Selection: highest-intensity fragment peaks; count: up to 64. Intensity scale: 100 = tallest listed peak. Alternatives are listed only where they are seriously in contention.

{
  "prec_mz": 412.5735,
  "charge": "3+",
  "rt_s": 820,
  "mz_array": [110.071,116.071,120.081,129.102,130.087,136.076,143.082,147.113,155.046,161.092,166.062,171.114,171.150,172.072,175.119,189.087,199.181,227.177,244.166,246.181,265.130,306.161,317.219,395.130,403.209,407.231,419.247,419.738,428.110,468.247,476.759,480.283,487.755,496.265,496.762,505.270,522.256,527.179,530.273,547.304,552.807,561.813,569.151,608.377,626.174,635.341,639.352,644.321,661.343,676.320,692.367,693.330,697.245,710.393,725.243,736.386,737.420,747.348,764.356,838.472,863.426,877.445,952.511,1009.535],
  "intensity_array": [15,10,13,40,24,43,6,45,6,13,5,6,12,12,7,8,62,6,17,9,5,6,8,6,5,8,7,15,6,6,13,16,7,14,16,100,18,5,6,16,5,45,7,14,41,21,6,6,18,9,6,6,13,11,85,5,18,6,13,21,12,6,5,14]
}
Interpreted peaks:
- 505.270: y9++
- 199.181: a2
- 147.113: y1
- 561.813: y10++
- 136.076: immonium Y
- 129.102: y1-H2O
- 130.087: y1-NH3
- 838.472: y7
- 737.420: y6
- 522.256: int(TEKY)
- 496.762: y9-NH3++
- 480.283: y4
- 419.738: y7++
- 608.377: y5
- 496.265: y9-H2O++
- 1009.535: y9
- 476.759: y8++
- 172.072: int(GN)
- 246.181: y2
- 317.219: y3
- 227.177: b2
- 171.114: int(IG)
- 468.247: y8-NH3++
- 952.511: y8
- 552.807: y10-H2O++
Match: LIGNTEKYAVK (high, 99%)
Chemical formula: C56H94N14O17
Calculated monoisotopic mass: 1234.6921 Da
Bond coverage: 10 of 10
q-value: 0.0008
Protein match: Fructose-1,6-bisphosphate aldolase/phosphatase (fbp, Q6M0F4)
Position in protein: 193-203
Protein's organism: Methanococcus maripaludis
Cleavage: one end was not made by the enzyme
Residues whose order the peaks leave open: none

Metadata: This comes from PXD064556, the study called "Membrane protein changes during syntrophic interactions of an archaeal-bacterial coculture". The study's record names Nitratidesulfovibrio vulgaris str. Hildenborough and Methanococcus maripaludis S2. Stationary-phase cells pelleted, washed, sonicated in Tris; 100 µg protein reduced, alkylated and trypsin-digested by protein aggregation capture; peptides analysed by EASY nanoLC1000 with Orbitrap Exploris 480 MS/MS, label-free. Conditions of this sample: treatment: monoculture; material: whole cells; medium: CCMA medium, anaerobic, 37 °C; time: stationary phase. Protein digestion was performed with trypsin. Peptides were fragmented with HCD and the spectra were recorded on Orbitrap Exploris 480.